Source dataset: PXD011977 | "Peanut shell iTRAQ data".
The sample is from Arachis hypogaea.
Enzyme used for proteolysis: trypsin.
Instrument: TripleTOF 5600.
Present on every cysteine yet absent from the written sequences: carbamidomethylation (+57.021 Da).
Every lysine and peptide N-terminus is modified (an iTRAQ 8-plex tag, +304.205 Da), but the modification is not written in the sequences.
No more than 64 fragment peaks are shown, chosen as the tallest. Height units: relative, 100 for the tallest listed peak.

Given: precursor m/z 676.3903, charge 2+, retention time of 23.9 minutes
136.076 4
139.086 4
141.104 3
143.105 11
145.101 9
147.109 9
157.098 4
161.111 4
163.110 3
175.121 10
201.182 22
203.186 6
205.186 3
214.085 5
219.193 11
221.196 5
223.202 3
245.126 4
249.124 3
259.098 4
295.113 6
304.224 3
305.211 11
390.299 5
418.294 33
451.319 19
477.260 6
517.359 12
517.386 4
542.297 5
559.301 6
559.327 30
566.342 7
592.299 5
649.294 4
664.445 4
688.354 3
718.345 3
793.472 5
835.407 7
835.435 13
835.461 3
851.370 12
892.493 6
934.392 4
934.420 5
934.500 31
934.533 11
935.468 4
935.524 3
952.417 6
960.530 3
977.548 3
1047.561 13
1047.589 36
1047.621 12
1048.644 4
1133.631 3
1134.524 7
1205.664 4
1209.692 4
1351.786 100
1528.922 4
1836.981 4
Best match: LVFEPSISR
P(correct): 0.99
Next best: none
PTMs: only the fixed ones; Molecular formula: C55[13C]7H102N15[15N]O17; Precursor mass error: -11.4 ppm; Bond coverage: 6 of 8; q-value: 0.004; Stretches of unproven order: P5-S6, I7-S8
What each peak is: 175.121: y1 +R, 559.327: y5, 688.354: y6 +E, 835.435: y7 +F, 934.500: y8 +V, 418.294: b1 +L, 517.359: b2 +V, 664.445: b3 +F, 793.472: b4 +E, 977.548: b6 +PS, 245.126: y2-NH3, 542.297: y5-NH3, 390.299: a1, 1351.786: precursor, 305.211: tag ion